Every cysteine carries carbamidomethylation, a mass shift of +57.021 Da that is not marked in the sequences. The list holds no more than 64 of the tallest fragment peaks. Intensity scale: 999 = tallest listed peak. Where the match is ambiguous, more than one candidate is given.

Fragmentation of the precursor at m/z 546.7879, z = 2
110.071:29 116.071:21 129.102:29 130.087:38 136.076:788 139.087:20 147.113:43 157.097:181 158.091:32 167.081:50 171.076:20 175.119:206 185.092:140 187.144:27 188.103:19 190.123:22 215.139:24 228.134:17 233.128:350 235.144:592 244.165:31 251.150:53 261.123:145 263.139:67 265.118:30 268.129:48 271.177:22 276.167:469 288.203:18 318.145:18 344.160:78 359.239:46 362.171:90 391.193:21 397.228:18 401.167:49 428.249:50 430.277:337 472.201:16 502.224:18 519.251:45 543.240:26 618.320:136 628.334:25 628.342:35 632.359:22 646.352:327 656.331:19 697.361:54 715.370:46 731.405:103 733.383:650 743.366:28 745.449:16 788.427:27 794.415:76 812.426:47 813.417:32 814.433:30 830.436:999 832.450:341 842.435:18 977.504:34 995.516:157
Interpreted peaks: immonium Y (136.076); PS-CO internal (157.097); y1-NH3 (158.091); PS-H2O internal (167.081); y1 (175.119); PS internal (185.092); a2 (235.144); b2 (263.139); y2-NH3 (271.177); y2 (288.203); y3 (359.239); PSTD internal (401.167); y4 (430.277); PSTDA internal (472.201); PSTDAA internal (543.240); y6-H2O (628.342); y6 (646.352); y7-H2O (715.370); y7 (733.383); y8-H2O (812.426); y8-NH3 (813.417); y8 (830.436)
Best hit: YVPSTDAALR [99%]
Mods: none; Elemental formula: C48H77N13O16; Calculated monoisotopic mass: 1091.5611 Da; Precursor error: +0.1 ppm; Share of listed intensity explained: 62%; Bonds covered: 7 of 9; Source protein: Uncharacterized protein LOC118267657 (LOC118267657, A0A9R0D2G6); Protein's organism: Spodoptera frugiperda; Observed mass: 1091.561 Da; Order taken from the database: Y1-V2, T5-D6
Probably mixed in: PYTIVQDTR, 2+, precursor 546.79. Ions: b2 (261.123); y2 (276.167); b3 (362.171); y3 (391.193); y4 (519.251); y5 (618.320); y6 (731.405); y7 (832.450); y8 (995.516)

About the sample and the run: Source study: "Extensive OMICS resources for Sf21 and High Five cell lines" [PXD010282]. Organisms in this study: Spodoptera frugiperda and Trichoplusia ni. Recorded for this sample: strain: Sf21; material: cells; extract: tryptic peptides, high pH reversed-phase prefractionated; method: MaxQuant Andromeda peak list, HCD FTMS. Proteolytic enzyme: trypsin. Processing: isotope clusters collapsed and converted to charge 1; other peaks left as measured.